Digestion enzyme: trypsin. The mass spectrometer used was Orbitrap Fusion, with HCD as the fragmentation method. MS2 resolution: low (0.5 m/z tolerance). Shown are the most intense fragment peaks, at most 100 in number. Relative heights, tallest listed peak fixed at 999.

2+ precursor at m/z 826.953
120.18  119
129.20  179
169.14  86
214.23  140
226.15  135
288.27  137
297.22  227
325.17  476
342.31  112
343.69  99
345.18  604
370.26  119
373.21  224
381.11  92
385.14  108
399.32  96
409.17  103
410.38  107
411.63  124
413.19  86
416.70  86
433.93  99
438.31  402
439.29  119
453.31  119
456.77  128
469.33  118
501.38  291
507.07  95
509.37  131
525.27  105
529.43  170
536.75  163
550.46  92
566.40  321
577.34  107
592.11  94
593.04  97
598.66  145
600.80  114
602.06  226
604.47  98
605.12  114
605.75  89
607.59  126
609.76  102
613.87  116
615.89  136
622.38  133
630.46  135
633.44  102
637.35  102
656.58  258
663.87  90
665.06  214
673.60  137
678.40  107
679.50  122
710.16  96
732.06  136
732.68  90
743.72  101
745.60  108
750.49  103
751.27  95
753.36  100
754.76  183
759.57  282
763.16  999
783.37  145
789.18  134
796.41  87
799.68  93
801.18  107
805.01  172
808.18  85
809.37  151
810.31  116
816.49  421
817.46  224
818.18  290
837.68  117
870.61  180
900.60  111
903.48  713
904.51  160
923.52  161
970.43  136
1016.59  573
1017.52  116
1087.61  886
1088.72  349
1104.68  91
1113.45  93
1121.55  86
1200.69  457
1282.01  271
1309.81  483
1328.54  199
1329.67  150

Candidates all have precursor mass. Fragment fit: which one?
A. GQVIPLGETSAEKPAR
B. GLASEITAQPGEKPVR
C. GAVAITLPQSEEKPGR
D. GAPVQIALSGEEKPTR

D, i.e. GAPVQIALSGEEKPTR.

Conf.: very strong, 99%
Labelled peaks:
129.20 b2
226.15 b3
297.22 a4
325.17 b4
373.21 y3
453.31 b5
501.38 y4
566.40 b6
630.46 y5
637.35 b7
665.06 y12 2+
750.49 b8
759.57 y6
763.16 y14 2+
816.49 y7
817.46 y7 M+1
818.18 precursor-H2O 2+
903.48 y8
904.51 y8 M+1
1016.59 y9
1017.52 y9 M+1
1087.61 y10
1088.72 y10 M+1
1200.69 y11